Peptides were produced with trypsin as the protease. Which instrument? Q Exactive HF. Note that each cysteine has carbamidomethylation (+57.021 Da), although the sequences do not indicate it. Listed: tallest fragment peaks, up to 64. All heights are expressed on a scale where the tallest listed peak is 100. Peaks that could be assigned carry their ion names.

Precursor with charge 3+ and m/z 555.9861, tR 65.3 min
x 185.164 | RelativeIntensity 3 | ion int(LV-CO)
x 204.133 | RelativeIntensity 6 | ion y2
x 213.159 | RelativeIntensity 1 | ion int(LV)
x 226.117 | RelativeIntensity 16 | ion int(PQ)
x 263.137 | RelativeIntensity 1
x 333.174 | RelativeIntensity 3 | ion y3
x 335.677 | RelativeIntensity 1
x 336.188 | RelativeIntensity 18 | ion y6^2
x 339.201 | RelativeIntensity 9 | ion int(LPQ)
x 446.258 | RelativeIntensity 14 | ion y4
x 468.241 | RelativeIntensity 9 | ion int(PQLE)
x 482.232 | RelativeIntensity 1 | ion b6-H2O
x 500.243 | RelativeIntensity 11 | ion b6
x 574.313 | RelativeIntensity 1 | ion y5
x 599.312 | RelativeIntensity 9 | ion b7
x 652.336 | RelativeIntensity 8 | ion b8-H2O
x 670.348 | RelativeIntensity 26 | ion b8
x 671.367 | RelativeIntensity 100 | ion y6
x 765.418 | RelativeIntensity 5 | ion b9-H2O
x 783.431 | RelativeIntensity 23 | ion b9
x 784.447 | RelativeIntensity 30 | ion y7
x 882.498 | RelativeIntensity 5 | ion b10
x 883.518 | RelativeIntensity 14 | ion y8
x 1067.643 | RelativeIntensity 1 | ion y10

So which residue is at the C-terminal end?
Lysine, written K.

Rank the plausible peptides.
TGAAQAVALVLPQLEGK, probability 0.90

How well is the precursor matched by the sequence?
We calculate m/z 555.9893, so the error is -5.8 ppm.

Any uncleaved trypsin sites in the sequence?
No missed cleavages.

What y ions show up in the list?
y2, y3, y4, y5, y6, y7, y8 and y10.